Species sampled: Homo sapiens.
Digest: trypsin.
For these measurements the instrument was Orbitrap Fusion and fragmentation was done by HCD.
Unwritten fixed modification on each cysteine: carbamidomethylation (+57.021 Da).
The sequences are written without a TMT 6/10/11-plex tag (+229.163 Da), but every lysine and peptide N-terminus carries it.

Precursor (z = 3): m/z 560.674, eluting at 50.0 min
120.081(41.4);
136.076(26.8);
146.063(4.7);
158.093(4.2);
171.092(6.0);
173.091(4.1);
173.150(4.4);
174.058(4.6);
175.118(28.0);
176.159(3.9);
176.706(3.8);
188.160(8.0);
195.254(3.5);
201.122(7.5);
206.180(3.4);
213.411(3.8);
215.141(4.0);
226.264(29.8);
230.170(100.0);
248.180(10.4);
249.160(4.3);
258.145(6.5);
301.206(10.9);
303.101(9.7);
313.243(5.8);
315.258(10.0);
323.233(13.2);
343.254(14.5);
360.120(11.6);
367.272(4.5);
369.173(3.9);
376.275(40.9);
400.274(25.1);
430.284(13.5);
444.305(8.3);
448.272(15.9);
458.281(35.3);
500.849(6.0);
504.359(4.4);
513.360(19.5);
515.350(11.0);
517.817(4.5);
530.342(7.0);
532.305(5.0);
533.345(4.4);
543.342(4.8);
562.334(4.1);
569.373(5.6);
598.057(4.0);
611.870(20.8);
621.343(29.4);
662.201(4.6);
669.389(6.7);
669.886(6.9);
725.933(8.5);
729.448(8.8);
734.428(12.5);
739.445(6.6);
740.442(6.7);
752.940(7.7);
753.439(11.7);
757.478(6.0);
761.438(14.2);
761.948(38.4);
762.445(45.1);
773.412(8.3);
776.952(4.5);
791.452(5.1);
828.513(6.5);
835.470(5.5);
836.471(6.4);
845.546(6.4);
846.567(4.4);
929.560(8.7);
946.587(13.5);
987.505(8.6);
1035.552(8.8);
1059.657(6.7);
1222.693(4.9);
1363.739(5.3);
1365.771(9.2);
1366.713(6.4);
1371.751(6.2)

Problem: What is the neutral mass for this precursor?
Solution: By the relation M = (m/z − 1.00728) × 3, M is 1679.000 Da.

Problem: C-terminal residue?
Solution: Arginine, symbol R.

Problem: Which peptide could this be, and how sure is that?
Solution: LDYITAEIKR
Chance of being right: 99%

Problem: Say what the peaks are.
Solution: 175.118 = y1; 323.233 = y3^2+; 845.546 = y5; 946.587 = y6; 530.342 = y7^2+; 611.870 = y8^2+; 669.389 = y9^2+; 343.254 = b1; 458.281 = b2; 621.343 = b3; 734.428 = b4; 835.470 = b5; 1035.552 = b7; 158.093 = y1-NH3; 515.350 = y2-NH3; 757.478 = y4-NH3; 828.513 = y5-NH3; 929.560 = y6-NH3; 315.258 = a1; 430.284 = a2; 136.076 = Imm-Y; 230.170 = whole tag; 669.886 = y9^2+ 13C

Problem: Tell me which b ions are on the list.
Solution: b1, b2, b3, b4, b5 and b7.